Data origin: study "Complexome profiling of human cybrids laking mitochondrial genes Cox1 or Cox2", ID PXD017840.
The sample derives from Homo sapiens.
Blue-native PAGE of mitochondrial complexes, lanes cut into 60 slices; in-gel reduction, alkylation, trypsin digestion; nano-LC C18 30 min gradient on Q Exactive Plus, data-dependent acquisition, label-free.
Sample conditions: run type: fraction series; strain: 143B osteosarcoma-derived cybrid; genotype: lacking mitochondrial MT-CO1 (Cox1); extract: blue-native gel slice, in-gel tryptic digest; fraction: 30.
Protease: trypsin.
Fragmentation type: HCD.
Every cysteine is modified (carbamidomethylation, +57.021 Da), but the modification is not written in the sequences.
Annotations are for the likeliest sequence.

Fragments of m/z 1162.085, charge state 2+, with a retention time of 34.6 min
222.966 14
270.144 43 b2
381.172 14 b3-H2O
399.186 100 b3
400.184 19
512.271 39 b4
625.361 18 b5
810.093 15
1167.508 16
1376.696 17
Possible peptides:
#1 (fo)-IQEIIEQLDVTTSEYEKEK | low
Observed mass: 2322.155 Da